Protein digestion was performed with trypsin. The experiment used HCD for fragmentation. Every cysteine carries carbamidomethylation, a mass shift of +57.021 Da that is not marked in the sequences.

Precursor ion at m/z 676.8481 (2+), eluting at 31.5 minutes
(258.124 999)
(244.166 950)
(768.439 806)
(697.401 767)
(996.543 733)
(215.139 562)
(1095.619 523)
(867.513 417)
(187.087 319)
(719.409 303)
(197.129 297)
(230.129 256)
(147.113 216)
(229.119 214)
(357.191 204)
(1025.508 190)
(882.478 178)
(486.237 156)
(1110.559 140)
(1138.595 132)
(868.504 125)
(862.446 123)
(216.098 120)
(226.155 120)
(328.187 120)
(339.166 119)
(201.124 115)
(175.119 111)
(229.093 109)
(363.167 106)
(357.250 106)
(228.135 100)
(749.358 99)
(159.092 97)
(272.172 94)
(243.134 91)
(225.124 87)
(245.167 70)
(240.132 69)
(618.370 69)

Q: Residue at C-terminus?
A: Lysine, written K.

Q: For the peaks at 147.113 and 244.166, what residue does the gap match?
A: The match is proline (P): gap 97.053, residue mass 97.053.

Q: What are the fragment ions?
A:
147.11	y_1 +K
244.17	y_2 +P
357.25	y_3 +L
719.41	y_6 +TNF
882.48	y_7 +Y
1110.56	y_9 +NN
243.13	b_2 +EL
226.16	y_2-H2O
225.12	b_2-H2O
339.17	b_3-H2O
215.14	a_2
363.17	int. TNF

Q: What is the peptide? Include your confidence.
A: ELNNYTNFLPK
Probability correct: 0.99
Also possible: none found
Probable co-eluting peptide: AWVEVAPLNTPR, 2+, precursor 676.87. Ions: y_1 175.12, b_2 258.12, y_2 272.17, b_3 357.19, b_4 486.24, y_6 697.40, y_7 768.44, y_9 996.54, y_10 1095.62